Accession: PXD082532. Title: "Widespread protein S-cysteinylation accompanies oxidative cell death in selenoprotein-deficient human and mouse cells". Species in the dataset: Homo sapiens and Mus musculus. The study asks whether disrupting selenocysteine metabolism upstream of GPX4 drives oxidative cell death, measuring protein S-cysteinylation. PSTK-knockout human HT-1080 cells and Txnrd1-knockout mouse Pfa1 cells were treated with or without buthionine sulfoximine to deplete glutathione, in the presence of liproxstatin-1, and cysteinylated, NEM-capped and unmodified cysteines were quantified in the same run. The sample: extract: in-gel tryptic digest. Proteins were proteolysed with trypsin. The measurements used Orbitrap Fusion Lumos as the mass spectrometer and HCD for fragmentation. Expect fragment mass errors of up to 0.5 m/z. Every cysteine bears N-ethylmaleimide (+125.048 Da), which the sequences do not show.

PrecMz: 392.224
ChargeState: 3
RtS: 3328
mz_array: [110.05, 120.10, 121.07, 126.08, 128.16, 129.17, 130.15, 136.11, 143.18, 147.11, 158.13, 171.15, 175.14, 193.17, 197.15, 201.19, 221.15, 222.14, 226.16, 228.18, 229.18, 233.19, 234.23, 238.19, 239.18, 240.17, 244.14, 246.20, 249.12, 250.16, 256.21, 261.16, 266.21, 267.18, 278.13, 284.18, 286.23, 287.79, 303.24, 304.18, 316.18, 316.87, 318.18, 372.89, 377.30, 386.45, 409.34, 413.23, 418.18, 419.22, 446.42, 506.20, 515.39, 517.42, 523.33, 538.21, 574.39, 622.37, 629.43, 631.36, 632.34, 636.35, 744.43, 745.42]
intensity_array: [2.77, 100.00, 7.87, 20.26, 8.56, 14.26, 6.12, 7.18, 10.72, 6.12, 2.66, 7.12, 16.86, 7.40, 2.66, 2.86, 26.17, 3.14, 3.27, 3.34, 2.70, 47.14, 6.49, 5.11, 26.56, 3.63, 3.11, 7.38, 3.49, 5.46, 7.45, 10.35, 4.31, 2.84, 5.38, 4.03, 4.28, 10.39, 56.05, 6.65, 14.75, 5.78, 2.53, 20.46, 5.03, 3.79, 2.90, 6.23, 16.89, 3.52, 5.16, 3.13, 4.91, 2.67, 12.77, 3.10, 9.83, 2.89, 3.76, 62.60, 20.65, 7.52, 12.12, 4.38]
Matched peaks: {"y1 +R": 175.14, "y5": 631.36, "y5++": 316.18, "y6 +I": 744.43, "y6++": 372.89, "b3 +QSS": 303.24, "y3-NH3": 418.18, "imm(F)": 120.10, "y3-NH3 M+1": 419.22, "y5 M+1": 632.34, "y6 M+1": 745.42}
Suggested sequence: QSSQIPVFIR
ID confidence: 0.95
Alternative assignments: none close
Mods: none | Formula: C53H87N15O15 | Calculated mass: 1173.6506 Da | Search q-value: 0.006 | Source protein: Cadherin-9 (Cdh9, P70407)